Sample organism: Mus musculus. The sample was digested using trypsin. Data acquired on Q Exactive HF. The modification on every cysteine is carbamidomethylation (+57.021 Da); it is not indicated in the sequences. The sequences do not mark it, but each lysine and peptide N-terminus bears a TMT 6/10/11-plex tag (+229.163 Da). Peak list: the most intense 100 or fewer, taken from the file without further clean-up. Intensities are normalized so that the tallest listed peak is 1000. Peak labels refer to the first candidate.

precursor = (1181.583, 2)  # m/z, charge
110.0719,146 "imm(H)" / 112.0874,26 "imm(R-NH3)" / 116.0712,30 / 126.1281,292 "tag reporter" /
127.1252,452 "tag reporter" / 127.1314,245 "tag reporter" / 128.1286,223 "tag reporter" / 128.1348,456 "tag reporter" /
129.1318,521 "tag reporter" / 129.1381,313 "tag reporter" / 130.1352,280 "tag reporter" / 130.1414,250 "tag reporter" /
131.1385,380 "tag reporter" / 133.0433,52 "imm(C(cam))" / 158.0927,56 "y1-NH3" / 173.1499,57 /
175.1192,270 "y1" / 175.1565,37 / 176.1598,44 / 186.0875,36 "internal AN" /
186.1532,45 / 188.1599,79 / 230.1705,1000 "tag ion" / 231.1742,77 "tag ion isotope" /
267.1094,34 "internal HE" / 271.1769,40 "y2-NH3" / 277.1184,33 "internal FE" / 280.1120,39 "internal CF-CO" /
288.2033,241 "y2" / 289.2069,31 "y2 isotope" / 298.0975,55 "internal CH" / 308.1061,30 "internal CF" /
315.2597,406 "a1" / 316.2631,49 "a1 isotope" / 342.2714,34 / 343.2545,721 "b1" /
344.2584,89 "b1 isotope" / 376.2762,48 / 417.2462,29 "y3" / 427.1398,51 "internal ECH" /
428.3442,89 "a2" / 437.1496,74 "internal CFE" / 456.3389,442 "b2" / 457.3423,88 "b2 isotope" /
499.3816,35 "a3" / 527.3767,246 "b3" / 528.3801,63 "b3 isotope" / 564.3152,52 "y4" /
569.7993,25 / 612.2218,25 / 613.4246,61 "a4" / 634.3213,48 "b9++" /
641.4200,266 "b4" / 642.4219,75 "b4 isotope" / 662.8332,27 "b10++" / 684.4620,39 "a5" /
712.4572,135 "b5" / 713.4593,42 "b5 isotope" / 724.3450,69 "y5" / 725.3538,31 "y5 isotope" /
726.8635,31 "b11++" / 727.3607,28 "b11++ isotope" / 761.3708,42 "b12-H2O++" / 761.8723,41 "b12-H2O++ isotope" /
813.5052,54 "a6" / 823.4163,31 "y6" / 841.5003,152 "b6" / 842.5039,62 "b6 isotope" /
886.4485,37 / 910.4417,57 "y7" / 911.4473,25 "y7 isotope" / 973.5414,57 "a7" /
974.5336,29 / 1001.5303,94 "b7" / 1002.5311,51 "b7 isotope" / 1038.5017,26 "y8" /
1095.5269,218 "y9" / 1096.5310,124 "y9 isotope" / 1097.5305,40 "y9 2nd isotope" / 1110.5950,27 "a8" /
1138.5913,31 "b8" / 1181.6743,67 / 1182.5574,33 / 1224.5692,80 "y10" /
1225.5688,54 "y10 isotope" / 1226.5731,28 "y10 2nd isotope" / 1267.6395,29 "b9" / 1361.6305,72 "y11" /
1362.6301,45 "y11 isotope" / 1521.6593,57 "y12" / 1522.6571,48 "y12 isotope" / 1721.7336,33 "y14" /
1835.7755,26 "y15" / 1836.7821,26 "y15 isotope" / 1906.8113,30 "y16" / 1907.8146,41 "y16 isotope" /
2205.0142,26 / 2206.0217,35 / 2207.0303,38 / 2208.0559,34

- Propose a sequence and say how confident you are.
  LLANAECHEGQSVCFEIR
Confidence in the match: 0.99

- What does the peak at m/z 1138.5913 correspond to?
  It is b8 at m/z 1138.5913: the first 8 residues (LLANAECH), charge 1+.

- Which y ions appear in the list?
  y1, y2, y3, y4, y5, y6, y7, y8, y9, y10, y11, y12, y14, y15 and y16.

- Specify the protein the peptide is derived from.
  Titin (Ttn, A2ASS6), residues 33588 to 33605.

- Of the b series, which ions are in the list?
  b1, b2, b3, b4, b5, b6, b7, b8, b9, b10 and b11.